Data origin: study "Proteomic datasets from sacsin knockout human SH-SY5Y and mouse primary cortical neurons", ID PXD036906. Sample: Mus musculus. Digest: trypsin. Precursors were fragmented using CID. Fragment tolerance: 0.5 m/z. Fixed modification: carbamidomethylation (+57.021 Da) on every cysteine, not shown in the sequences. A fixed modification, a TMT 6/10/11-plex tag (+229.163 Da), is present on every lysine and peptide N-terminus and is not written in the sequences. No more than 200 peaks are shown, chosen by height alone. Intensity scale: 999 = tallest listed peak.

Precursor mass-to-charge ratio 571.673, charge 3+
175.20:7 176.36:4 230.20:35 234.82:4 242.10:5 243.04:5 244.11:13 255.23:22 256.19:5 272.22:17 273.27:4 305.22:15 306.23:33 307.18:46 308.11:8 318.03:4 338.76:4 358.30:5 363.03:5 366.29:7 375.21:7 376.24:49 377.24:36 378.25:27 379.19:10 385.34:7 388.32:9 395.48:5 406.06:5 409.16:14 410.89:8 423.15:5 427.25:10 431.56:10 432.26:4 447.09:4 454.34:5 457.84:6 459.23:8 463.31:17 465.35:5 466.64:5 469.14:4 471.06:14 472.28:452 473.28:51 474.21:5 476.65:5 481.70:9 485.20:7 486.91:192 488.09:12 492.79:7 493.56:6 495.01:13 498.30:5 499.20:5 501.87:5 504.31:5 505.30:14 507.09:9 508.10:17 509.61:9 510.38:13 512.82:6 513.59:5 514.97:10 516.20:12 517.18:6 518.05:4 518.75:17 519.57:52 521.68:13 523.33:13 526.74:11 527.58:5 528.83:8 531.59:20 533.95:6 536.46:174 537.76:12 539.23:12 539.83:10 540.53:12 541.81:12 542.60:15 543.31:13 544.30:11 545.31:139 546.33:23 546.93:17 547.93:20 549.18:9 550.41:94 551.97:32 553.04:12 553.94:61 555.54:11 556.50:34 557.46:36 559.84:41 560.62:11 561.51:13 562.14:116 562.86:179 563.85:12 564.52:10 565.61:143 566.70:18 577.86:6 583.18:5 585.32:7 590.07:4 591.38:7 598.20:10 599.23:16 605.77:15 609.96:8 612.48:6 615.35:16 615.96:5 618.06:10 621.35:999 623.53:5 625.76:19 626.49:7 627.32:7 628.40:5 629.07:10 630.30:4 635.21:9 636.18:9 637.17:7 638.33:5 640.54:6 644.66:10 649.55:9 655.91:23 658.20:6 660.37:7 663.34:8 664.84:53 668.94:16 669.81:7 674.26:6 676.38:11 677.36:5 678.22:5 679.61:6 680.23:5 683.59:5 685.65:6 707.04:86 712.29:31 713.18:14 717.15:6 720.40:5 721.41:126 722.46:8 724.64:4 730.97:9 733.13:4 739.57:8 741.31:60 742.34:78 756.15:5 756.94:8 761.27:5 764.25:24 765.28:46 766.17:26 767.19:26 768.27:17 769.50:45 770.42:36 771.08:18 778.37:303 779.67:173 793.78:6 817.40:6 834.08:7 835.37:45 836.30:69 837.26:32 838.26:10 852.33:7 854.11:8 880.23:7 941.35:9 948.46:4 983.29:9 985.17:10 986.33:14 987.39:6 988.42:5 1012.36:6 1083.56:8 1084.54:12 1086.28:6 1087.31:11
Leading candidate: ASQVKPGDSLPR
Estimated confidence: 0.99
Runners-up: none found
Elemental formula: C69[13C]8H131N19[15N]2O22; Monoisotopic mass: 1711.9987 Da; Explained intensity: 39%; Cleavages seen: 5 of 11; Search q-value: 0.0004; Protein match: Alpha-2A adrenergic receptor (Adra2a, Q01338); Position in protein: 338-349; Species: Mus musculus; Observed mass: 1711.997 Da
Annotated peaks:
- 255.23: y2-NH3
- 472.28: y4
- 473.28: y4 isotope
- 486.91: b5²⁺
- 565.61: p-H2O³⁺
- 621.35: b8²⁺
- 655.91: b9-H2O²⁺
- 664.84: b9²⁺
- 707.04: y11²⁺
- 721.41: b10²⁺
- 741.31: y7